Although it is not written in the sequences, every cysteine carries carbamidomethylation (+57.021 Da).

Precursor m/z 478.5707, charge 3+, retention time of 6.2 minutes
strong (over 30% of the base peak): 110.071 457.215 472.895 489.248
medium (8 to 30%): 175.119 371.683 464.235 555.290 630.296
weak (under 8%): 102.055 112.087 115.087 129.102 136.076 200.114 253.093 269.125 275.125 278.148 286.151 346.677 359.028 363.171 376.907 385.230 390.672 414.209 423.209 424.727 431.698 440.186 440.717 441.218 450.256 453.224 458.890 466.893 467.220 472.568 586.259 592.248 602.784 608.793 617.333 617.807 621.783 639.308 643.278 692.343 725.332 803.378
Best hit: [Carbamyl]-RAADERHPPADR, near certain
Mods: carbamylation on the N-terminus
Intensity explained: 79%
Cleavages seen: 6 of 11
Neutral mass: 1432.690 Da
Peak labels: immonium E = 102.055, immonium H = 110.071, immonium R-NH3 = 112.087, y1 = 175.119, b1 = 200.114, y5²⁺ = 278.148, int. ER = 286.151, y6²⁺ = 346.677, b6-NH3²⁺ = 363.171, b6²⁺ = 371.683, int. ERH = 423.209, y7²⁺ = 424.727, b7-NH3²⁺ = 431.698, b4-NH3 = 440.186, b4 = 457.215, precursor-H2O³⁺ = 472.568, precursor-NH3³⁺ = 472.895, y8²⁺ = 489.248, y5 = 555.290, b5 = 586.259, y11-H2O²⁺ = 608.793, b11-NH3²⁺ = 621.783, b11²⁺ = 630.296, y6 = 692.343, b6-NH3 = 725.332

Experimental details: Species: Homo sapiens. Proteins were cut into peptides with trypsin. These are HCD spectra.